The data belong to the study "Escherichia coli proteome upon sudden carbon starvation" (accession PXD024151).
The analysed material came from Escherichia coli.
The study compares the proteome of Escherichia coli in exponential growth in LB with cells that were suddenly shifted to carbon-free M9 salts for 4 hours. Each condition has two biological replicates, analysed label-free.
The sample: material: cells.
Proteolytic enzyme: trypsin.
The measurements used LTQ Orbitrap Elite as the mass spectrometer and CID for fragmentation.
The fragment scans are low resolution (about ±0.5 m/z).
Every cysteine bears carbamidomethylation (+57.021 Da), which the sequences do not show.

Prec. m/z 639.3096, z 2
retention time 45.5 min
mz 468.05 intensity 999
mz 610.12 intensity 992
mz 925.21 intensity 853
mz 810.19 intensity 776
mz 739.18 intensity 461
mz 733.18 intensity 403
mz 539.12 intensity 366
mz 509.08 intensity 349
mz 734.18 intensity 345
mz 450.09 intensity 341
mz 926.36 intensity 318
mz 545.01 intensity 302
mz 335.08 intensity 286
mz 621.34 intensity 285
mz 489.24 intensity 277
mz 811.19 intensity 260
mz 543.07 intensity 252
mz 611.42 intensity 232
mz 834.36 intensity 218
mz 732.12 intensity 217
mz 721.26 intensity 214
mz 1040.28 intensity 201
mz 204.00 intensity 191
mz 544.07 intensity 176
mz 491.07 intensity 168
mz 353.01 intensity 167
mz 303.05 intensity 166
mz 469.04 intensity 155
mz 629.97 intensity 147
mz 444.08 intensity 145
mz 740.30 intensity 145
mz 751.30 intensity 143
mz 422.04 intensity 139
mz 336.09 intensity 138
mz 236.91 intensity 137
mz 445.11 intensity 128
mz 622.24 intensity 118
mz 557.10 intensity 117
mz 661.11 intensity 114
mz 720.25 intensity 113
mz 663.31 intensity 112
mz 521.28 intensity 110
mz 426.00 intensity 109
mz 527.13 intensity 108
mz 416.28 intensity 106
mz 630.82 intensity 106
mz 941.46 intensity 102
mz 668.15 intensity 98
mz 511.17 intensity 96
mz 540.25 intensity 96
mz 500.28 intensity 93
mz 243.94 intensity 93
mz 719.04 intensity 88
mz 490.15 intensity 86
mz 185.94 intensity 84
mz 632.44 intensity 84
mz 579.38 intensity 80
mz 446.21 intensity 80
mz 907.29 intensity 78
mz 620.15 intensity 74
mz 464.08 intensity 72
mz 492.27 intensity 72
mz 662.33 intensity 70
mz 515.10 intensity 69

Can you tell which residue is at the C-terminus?
Lysine, symbol K.

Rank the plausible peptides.
#1 [-17.0265]-QLKDAETSSMGK	0.99

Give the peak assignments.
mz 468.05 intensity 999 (b4)
mz 610.12 intensity 992 (y6)
mz 925.21 intensity 853 (y9)
mz 810.19 intensity 776 (y8)
mz 739.18 intensity 461 (y7)
mz 733.18 intensity 403 (?)
mz 539.12 intensity 366 (b5)
mz 509.08 intensity 349 (y5)
mz 734.18 intensity 345 (?)
mz 450.09 intensity 341 (b4-H2O)
mz 926.36 intensity 318 (y9+i)
mz 545.01 intensity 302 (?)
mz 335.08 intensity 286 (y3 or b3-H2O)
mz 621.34 intensity 285 (?)
mz 489.24 intensity 277 (?)
mz 811.19 intensity 260 (y8+i)
mz 543.07 intensity 252 (?)
mz 611.42 intensity 232 (?)
mz 834.36 intensity 218 (?)
mz 732.12 intensity 217 (?)
mz 721.26 intensity 214 (?)
mz 1040.28 intensity 201 (?)
mz 204.00 intensity 191 (y2)
mz 544.07 intensity 176 (?)
mz 491.07 intensity 168 (y5-H2O)
mz 353.01 intensity 167 (b3)
mz 303.05 intensity 166 (?)
mz 469.04 intensity 155 (b4+i)
mz 629.97 intensity 147 (?)
mz 444.08 intensity 145 (?)
mz 740.30 intensity 145 (y7+i)
mz 751.30 intensity 143 (b7-H2O)
mz 422.04 intensity 139 (y4)
mz 336.09 intensity 138 (?)
mz 236.91 intensity 137 (?)
mz 445.11 intensity 128 (?)
mz 622.24 intensity 118 (?)
mz 557.10 intensity 117 (?)
mz 661.11 intensity 114 (?)
mz 720.25 intensity 113 (?)
mz 663.31 intensity 112 (?)
mz 521.28 intensity 110 (?)
mz 426.00 intensity 109 (?)
mz 527.13 intensity 108 (y10(2+))
mz 416.28 intensity 106 (?)
mz 630.82 intensity 106 (?)
mz 941.46 intensity 102 (?)
mz 668.15 intensity 98 (b6)
mz 511.17 intensity 96 (a5)
mz 540.25 intensity 96 (b5+i)
mz 500.28 intensity 93 (?)
mz 243.94 intensity 93 (?)
mz 719.04 intensity 88 (?)
mz 490.15 intensity 86 (?)
mz 185.94 intensity 84 (y2-H2O)
mz 632.44 intensity 84 (?)
mz 579.38 intensity 80 (?)
mz 446.21 intensity 80 (?)
mz 907.29 intensity 78 (y9-H2O)
mz 620.15 intensity 74 (?)
mz 464.08 intensity 72 (?)
mz 492.27 intensity 72 (?)
mz 662.33 intensity 70 (?)
mz 515.10 intensity 69 (?)

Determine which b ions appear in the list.
b3, b4, b5 and b6.

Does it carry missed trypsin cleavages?
The peptide has 1, after K3.

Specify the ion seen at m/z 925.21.
The signal at m/z 925.21 corresponds to y9, namely the last 9 residues (DAETSSMGK), charge 1+.

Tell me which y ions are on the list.
y2, y4, y5, y6, y7, y8, y9 and y10.